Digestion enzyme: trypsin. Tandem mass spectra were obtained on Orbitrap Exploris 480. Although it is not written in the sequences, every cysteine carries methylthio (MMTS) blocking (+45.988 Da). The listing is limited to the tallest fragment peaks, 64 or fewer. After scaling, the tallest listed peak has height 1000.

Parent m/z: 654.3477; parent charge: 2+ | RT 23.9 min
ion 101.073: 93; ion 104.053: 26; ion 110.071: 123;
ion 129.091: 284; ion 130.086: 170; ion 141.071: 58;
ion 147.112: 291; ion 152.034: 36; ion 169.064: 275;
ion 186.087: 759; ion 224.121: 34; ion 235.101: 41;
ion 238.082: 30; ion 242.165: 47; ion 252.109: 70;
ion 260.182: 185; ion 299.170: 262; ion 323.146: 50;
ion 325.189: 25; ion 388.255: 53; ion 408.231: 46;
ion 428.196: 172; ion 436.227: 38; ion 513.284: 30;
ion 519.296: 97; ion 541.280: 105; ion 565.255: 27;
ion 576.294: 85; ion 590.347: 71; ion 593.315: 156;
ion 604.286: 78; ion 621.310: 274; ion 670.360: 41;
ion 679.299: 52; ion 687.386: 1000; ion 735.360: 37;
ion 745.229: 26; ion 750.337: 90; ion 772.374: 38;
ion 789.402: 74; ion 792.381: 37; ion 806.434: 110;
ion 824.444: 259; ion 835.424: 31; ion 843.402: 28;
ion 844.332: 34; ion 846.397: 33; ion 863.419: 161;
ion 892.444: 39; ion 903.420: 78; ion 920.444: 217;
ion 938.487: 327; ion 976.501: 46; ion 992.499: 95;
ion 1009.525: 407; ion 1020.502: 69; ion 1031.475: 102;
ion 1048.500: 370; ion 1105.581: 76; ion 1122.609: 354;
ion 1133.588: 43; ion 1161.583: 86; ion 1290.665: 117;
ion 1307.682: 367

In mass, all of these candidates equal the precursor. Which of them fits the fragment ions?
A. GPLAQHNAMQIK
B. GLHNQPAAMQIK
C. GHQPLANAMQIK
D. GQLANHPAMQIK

GQLANHPAMQIK, labeled D.

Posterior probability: 99%
Ions assigned: {"y1": 147.112, "y3": 388.255, "y4": 519.296, "y6": 687.386, "y7": 824.444, "y8": 938.487, "y9": 1009.525, "y10": 1122.609, "b2": 186.087, "b3": 299.170, "b6": 621.310, "b8": 789.402, "b9": 920.444, "b10": 1048.500, "b11": 1161.583, "y1-NH3": 130.086, "y6-NH3": 670.360, "y9-NH3": 992.499, "y10-NH3": 1105.581, "b6-NH3": 604.286, "b8-NH3": 772.374, "b9-NH3": 903.420, "b10-NH3": 1031.475, "a6": 593.315, "a9": 892.444, "a10": 1020.502, "a11": 1133.588, "precursor": 1307.682, "internal NH": 252.109, "internal ANH": 323.146, "internal PAMQ": 428.196, "internal LANH": 436.227, "internal PAMQI": 541.280, "Imm-M": 104.053, "Imm-H": 110.071}